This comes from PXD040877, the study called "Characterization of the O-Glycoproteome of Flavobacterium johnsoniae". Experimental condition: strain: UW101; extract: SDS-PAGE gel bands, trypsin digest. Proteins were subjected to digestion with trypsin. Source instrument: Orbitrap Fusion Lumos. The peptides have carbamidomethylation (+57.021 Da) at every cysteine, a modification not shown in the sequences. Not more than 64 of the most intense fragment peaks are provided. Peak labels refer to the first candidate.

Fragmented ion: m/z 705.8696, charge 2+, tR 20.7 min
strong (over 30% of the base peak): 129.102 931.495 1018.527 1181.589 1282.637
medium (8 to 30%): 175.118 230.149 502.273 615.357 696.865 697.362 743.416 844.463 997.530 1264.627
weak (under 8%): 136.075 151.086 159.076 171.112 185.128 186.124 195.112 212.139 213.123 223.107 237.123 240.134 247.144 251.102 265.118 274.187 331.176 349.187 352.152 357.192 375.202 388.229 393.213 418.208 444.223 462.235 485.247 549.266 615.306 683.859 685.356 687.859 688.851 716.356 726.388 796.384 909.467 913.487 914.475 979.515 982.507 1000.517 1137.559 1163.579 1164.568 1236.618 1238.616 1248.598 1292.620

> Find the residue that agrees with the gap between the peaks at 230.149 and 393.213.
The difference is 163.064, which corresponds to tyrosine (Y), residue mass 163.063.

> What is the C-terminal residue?
Arginine (R).

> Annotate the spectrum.
y1 +R = 175.12 | y2 +V = 274.19 | y3 +N = 388.23 | y4 +N = 502.27 | y5 +L = 615.36 | y6 +Q = 743.42 | y7 +T = 844.46 | y8 +S = 931.50 | y9 +S = 1018.53 | y10 +Y = 1181.59 | y11 +T = 1282.64 | b2 +KT = 230.15 | b3 +Y = 393.21 | b7 = 796.38 | b8 +L = 909.47 | b10 +NN = 1137.56 | b11 +V = 1236.62 | y4-NH3 = 485.25 | y6-NH3 = 726.39 | y8-H2O = 913.49 | y8-NH3 = 914.48 | y9-H2O = 1000.52 | y10-H2O = 1163.58 | y10-NH3 = 1164.57 | y11-H2O = 1264.63 | b2-H2O = 212.14 | b2-NH3 = 213.12 | b3-H2O = 375.20 | b4-H2O = 462.24 | b5-H2O = 549.27 | parent-H2O++ = 696.87 | parent-NH3++ = 697.36 | internal YS-CO = 223.11 | internal TY-CO = 237.12 | internal YS = 251.10 | internal TY = 265.12 | internal TYS = 352.15 | imm Y = 136.08

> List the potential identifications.
KTYSSTQLNNVR, near certain, 99%

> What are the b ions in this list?
b2, b3, b7, b8, b10 and b11.

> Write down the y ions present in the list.
y1, y2, y3, y4, y5, y6, y7, y8, y9, y10 and y11.

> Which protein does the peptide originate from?
VWFA domain-containing protein (Fjoh_2058, A5FI82), residues 519 to 530.